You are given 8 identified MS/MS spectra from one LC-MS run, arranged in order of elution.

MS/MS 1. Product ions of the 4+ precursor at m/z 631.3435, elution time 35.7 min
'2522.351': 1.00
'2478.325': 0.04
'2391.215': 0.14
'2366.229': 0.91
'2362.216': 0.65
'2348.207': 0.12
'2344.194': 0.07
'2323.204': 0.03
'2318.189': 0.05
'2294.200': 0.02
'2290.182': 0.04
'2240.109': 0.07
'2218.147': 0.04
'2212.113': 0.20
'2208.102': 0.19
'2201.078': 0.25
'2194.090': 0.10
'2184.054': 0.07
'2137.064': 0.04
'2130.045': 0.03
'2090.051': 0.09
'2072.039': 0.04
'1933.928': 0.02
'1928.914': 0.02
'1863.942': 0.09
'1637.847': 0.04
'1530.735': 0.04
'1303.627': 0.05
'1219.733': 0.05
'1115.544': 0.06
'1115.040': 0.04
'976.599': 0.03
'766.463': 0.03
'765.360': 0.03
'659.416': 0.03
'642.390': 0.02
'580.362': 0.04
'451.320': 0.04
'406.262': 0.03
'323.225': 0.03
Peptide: [TMTpro]-TPRPEC[Carbamidomethyl]EESRPLSVEK[TMTpro]
Certainty: probable
Modifications: a TMTpro tag on the N-terminus, carbamidomethylation on C6 and a TMTpro tag on K16 | Calculated mass: 2521.3456 Da | Error: -0.3 ppm | Explained intensity: 31% | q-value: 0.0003 | From protein: 3'-5' exoribonuclease 1 (Eri1, Q5FVR4) | Position in protein: 18-33 | Measured neutral mass: 2521.345 Da
Peak annotations: 406.262 [b1], 451.320 [y1], 580.362 [y2], 642.390 [b3-NH3], 659.416 [b3], 766.463 [y4], 976.599 [y6], 1219.733 [y8], 1303.627 [b8], 1637.847 [y11], 1863.942 [y13], 2072.039 [b15], 2522.351 [precursor]

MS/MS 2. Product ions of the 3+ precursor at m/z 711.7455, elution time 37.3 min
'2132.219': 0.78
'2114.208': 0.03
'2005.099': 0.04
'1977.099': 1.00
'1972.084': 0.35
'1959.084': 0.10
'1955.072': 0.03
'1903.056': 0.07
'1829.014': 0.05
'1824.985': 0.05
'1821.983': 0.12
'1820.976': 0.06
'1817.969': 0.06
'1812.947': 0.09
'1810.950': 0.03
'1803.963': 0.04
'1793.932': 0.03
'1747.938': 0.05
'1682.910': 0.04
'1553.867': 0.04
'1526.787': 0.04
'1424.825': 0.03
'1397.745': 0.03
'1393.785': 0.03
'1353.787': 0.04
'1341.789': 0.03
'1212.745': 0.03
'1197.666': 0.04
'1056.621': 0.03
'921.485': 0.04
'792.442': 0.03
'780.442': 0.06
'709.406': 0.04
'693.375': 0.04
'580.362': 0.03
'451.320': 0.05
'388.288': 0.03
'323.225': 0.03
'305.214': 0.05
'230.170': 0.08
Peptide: [TMTpro]-GTTEVEK[TMTpro]AEEK[TMTpro]
Certainty: probable
Modifications: a TMTpro tag on the N-terminus, a TMTpro tag on K7 and a TMTpro tag on K11 | Calculated mass: 2132.2146 Da | Error: +0.0 ppm | Explained intensity: 15% | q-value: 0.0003 | From protein: Chromodomain-helicase-DNA-binding protein 4 (Chd4, E9PU01) | Position in protein: 1653-1663 | Measured neutral mass: 2132.215 Da
Peak annotations: 305.214 [whole tag], 451.320 [y1], 580.362 [y2], 693.375 [b4], 709.406 [y3], 780.442 [y4], 792.442 [b5], 921.485 [b6], 1212.745 [y5], 1341.789 [y6], 1353.787 [b7], 1424.825 [b8], 1553.867 [b9], 1682.910 [b10]

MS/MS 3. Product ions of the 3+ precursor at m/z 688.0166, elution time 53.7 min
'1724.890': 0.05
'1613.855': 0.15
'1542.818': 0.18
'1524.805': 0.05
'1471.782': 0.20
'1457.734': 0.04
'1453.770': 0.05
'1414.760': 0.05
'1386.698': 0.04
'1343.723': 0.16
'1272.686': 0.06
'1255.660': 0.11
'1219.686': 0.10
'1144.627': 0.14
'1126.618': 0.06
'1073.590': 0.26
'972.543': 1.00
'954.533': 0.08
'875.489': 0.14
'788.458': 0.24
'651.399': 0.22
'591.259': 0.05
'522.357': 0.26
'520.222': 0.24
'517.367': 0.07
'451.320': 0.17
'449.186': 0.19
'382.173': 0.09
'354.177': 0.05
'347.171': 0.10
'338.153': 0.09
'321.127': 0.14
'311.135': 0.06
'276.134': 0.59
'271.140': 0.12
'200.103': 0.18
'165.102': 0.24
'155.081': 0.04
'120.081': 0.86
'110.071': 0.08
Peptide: [Acetyl]-MFQAAGAAQATPSHEAK[TMTpro]
Certainty: secure
Modifications: acetylation on the N-terminus and a TMTpro tag on K17 | Calculated mass: 2061.0274 Da | Error: +0.3 ppm | Explained intensity: 88% | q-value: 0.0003 | From protein: LIM domain-containing protein 2 (Limd2, Q4KM31) | Position in protein: 1-17 | Measured neutral mass: 2061.028 Da
Peak annotations: 110.071 [imm. H], 120.081 [imm. F], 200.103 [internal QA], 271.140 [internal QAA], 276.134 [internal FQ], 321.127 [b2], 347.171 [internal FQA], 449.186 [b3], 451.320 [y1], 520.222 [b4], 522.357 [y2], 591.259 [b5], 651.399 [y3], 788.458 [y4], 875.489 [y5], 954.533 [y6-H2O], 972.543 [y6], 1073.590 [y7], 1126.618 [y8-H2O], 1144.627 [y8], 1255.660 [y9-NH3], 1272.686 [y9], 1343.723 [y10], 1414.760 [y11], 1453.770 [y12-H2O], 1471.782 [y12], 1524.805 [y13-H2O], 1542.818 [y13], 1613.855 [y14], 1724.890 [y15-NH3]

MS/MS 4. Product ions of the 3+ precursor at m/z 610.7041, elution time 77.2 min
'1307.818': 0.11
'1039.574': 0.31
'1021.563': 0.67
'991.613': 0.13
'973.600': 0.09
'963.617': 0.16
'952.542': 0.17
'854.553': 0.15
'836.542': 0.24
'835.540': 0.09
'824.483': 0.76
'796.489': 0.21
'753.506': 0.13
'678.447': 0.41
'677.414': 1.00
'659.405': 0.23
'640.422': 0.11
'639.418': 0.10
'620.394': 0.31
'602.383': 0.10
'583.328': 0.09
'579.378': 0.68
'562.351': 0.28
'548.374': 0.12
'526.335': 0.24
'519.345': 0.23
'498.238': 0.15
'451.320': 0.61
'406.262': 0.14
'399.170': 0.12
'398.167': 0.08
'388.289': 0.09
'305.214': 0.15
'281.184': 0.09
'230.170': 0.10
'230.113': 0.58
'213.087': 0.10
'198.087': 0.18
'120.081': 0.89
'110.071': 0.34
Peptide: [TMTpro]-TITGFQSLVQK[TMTpro]
Certainty: secure
Modifications: a TMTpro tag on the N-terminus and a TMTpro tag on K11 | Calculated mass: 1829.0908 Da | Error: -0.2 ppm | Explained intensity: 67% | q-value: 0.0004 | From protein: Myotubularin related protein 10 (Mtmr10, G3V810) | Position in protein: 429-439 | Measured neutral mass: 1829.090 Da
Peak annotations: 120.081 [imm. F], 305.214 [whole tag], 406.262 [b1], 451.320 [y1], 519.345 [b2], 562.351 [y2-NH3], 579.378 [y2], 602.383 [b3-H2O], 620.394 [b3], 659.405 [b4-H2O], 677.414 [b4], 678.447 [y3], 796.489 [a5], 824.483 [b5], 952.542 [b6], 1021.563 [b7-H2O], 1039.574 [b7]

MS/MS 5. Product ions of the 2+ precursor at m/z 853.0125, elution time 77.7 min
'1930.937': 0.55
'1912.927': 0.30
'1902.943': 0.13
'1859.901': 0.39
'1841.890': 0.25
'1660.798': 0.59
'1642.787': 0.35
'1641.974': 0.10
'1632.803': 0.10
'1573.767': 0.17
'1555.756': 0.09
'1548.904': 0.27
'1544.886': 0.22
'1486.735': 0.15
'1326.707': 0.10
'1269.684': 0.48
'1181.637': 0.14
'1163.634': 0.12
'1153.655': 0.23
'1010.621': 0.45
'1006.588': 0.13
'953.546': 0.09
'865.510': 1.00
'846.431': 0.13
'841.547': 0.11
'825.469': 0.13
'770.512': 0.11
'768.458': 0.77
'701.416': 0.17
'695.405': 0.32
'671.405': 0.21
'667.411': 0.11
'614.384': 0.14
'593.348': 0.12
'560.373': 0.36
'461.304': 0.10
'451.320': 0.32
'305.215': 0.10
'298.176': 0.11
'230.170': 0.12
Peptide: [TMTpro]-YNIPLVSYK[TMTpro]
Certainty: secure
Modifications: a TMTpro tag on the N-terminus and a TMTpro tag on K9 | Calculated mass: 1704.0107 Da | Error: -0.2 ppm | Explained intensity: 16% | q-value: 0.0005 | From protein: SNF-related serine/threonine-protein kinase (Snrk, Q63553) | Position in protein: 280-288 | Measured neutral mass: 1704.010 Da
Peak annotations: 305.215 [whole tag], 451.320 [y1], 614.384 [y2], 667.411 [a3], 695.405 [b3], 701.416 [y3], 1010.621 [y6]

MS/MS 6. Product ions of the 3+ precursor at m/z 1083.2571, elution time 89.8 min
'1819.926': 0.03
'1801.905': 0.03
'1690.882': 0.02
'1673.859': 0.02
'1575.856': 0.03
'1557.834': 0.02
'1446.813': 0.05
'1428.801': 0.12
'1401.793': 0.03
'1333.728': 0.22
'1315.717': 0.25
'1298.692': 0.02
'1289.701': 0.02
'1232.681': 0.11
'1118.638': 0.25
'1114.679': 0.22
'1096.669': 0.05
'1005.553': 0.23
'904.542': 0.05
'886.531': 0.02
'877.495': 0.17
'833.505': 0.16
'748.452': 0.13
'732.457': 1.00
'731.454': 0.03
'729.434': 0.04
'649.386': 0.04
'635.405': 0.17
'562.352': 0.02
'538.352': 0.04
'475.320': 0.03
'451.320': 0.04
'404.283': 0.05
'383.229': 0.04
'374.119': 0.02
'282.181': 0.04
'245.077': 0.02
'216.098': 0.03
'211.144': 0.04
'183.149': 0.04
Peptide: [TMTpro]-VASSVEQLNTIEDEVSQPLATPPSK[TMTpro]
Certainty: secure
Modifications: a TMTpro tag on the N-terminus and a TMTpro tag on K25 | Calculated mass: 3246.7480 Da | Error: +0.4 ppm | Explained intensity: 96% | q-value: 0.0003 | From protein: Phosphatidylinositol transfer protein, membrane-associated 2 (Pitpnm2, A0A8I6AUE0) | Position in protein: 394-418 | Measured neutral mass: 3246.749 Da
Peak annotations: 183.149 [internal PL-CO], 211.144 [internal PL], 216.098 [internal NT], 245.077 [internal ED], 282.181 [internal PLA], 374.119 [internal EDE], 383.229 [internal PLAT], 404.283 [b1], 451.320 [y1], 475.320 [b2], 538.352 [y2], 562.352 [b3], 635.405 [y3], 649.386 [b4], 732.457 [y4], 748.452 [b5], 833.505 [y5], 877.495 [b6], 886.531 [y6-H2O], 904.542 [y6], 1005.553 [b7], 1096.669 [y8-H2O], 1114.679 [y8], 1118.638 [b8], 1232.681 [b9], 1315.717 [b10-H2O], 1333.728 [b10], 1428.801 [b11-H2O], 1446.813 [b11], 1557.834 [b12-H2O], 1575.856 [b12], 1673.859 [b13-NH3], 1690.882 [b13], 1801.905 [b14-H2O], 1819.926 [b14]

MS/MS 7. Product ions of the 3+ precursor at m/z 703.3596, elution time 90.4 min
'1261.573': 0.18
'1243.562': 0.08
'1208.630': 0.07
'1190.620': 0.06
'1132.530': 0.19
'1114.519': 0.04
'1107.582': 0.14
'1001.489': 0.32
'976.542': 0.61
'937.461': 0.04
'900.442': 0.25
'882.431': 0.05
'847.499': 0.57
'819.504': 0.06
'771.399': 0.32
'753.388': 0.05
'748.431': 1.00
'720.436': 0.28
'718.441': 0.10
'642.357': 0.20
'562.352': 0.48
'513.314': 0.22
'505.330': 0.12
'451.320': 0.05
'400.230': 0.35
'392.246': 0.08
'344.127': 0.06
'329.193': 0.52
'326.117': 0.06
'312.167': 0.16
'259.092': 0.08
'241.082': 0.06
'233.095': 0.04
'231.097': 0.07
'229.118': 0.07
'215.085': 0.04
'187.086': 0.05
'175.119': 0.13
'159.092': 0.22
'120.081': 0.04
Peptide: [TMTpro]-SLGWVEMTEEELAPGR
Certainty: secure
Modifications: a TMTpro tag on the N-terminus | Calculated mass: 2107.0580 Da | Error: -0.5 ppm | Explained intensity: 95% | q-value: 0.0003 | From protein: Amyloid beta precursor protein binding family B member 1 (Apbb1, P46933) | Position in protein: 375-390 | Measured neutral mass: 2107.057 Da
Peak annotations: 159.092 [imm. W], 175.119 [y1], 215.085 [internal MT-H2O], 229.118 [internal VE], 231.097 [internal TE], 233.095 [internal MT], 241.082 [internal EE-H2O], 259.092 [internal EE], 312.167 [y3-NH3], 329.193 [y3], 392.246 [b1], 400.230 [y4], 505.330 [b2], 513.314 [y5], 562.352 [b3], 642.357 [y6], 720.436 [a4], 748.431 [b4], 753.388 [y7-H2O], 771.399 [y7], 819.504 [a5], 847.499 [b5], 882.431 [y8-H2O], 900.442 [y8], 976.542 [b6], 1001.489 [y9], 1107.582 [b7], 1114.519 [y10-H2O], 1132.530 [y10], 1190.620 [b8-H2O], 1208.630 [b8], 1243.562 [y11-H2O], 1261.573 [y11]

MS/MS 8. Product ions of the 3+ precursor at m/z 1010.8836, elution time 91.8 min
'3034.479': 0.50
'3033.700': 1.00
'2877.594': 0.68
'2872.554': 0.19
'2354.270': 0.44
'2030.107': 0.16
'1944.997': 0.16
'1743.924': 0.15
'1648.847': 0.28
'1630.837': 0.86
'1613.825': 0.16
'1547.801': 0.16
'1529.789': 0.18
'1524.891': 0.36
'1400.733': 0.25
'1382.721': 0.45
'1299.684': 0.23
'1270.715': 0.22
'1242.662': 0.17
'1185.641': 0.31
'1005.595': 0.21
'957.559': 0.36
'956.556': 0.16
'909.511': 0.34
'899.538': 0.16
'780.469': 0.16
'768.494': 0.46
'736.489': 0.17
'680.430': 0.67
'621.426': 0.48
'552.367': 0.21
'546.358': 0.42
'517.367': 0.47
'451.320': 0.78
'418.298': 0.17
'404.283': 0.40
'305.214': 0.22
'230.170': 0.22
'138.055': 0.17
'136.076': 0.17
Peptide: [TMTpro]-LQPHEFQGGTFTISNLGMFGIK[TMTpro]
Certainty: probable
Modifications: a TMTpro tag on the N-terminus and a TMTpro tag on K22 | Calculated mass: 3029.6294 Da | Error: -0.1 ppm | Explained intensity: 27% | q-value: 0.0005 | From protein: Dihydrolipoyllysine-residue acetyltransferase component of pyruvate dehydrogenase complex, mitochondrial (Dlat, P08461) | Position in protein: 538-559 | Measured neutral mass: 3029.629 Da
Peak annotations: 305.214 [whole tag], 418.298 [b1], 451.320 [y1], 546.358 [b2], 621.426 [y3], 768.494 [y4], 780.469 [b4], 899.538 [y5], 909.511 [b5], 956.556 [y6], 1270.715 [y9]

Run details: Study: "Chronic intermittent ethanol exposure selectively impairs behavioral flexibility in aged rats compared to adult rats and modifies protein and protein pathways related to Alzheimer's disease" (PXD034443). The biological material was derived from Rattus norvegicus. Experimental condition: material: hippocampus; time: young adult (8 weeks old at start); tmt mix: ethanol gavage and water gavage rats; fraction: 19. The digest was prepared with trypsin. Which instrument? Q Exactive HF.